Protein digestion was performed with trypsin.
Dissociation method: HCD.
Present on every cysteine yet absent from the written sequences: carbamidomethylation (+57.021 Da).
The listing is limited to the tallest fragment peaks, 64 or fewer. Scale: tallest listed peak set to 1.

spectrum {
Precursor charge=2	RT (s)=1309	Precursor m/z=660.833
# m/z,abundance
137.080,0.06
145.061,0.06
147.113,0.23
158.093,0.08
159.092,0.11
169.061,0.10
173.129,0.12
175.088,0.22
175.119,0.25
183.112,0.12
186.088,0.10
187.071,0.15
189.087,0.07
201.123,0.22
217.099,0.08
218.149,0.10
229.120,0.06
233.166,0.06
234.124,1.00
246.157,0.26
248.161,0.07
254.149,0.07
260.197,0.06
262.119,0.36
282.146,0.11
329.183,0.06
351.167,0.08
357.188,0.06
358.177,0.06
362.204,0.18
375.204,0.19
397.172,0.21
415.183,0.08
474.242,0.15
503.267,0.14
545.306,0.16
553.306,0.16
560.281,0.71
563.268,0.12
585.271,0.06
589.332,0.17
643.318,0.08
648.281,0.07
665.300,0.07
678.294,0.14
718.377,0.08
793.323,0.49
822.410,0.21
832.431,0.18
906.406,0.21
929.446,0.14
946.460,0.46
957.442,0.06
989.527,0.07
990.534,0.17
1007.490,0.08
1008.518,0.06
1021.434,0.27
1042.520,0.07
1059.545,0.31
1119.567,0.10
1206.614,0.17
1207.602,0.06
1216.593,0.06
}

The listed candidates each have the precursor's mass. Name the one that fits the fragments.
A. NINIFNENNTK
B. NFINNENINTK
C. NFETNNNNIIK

B, peptide NFINNENINTK. Matching b and y ions: 4 for A, 10 for B and 5 for C.

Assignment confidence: 0.99
Annotation:
* 147.11 = y1+
* 234.12 = a2+
* 248.16 = y2+
* 262.12 = b2+
* 329.18 = internal INT
* 358.18 = b3-NH3+
* 362.20 = y3+
* 375.20 = b3+
* 589.33 = y5+
* 718.38 = y6+
* 946.46 = y8+
* 1042.52 = y9-NH3+
* 1059.55 = y9+
* 1206.61 = y10+